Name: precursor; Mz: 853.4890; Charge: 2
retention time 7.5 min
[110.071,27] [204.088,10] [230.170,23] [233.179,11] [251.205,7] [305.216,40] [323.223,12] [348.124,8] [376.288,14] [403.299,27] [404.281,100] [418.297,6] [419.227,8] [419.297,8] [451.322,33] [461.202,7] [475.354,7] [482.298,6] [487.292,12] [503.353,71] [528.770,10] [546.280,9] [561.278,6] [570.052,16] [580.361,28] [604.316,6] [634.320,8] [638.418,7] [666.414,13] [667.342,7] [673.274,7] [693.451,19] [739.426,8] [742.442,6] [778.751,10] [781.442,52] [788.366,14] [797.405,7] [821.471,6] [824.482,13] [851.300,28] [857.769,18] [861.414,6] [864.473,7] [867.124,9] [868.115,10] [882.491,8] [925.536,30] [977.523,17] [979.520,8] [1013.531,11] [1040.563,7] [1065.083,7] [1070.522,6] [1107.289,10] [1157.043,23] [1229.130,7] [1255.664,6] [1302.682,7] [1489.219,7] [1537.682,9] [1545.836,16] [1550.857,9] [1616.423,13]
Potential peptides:
1) [TMTpro]-VVYDTMIEK[TMTpro] - 99%
Modifications: a TMTpro tag on the N-terminus and a TMTpro tag on K9
Formula: C65[13C]14H130N12[15N]4O22S
Calculated mass: 1704.9617 Da
Precursor error: +1.0 ppm
Share of listed intensity explained: 50%
Cleavages seen: 8 of 8
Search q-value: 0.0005
Taxon: Homo sapiens
Neutral mass: 1704.963 Da
Peak labels: 404.28 -> b1, 503.35 -> b2, 781.44 -> b4, 305.22 -> cleaved tag, 451.32 -> y1, 925.54 -> y5, 580.36 -> y2, 693.45 -> y3, 376.29 -> a1, 666.41 -> b3, 824.48 -> y4, 1013.53 -> b6, 882.49 -> b5, 348.12 -> DTM internal, 475.35 -> a2, 1040.56 -> y6, 864.47 -> b5-H2O, 1302.68 -> y8, 638.42 -> a3, 1255.66 -> b8

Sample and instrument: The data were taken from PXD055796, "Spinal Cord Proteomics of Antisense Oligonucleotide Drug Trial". Sample species: Homo sapiens. Proteolysis was carried out with trypsin. Fragmentation by HCD; spectra measured on Orbitrap Astral.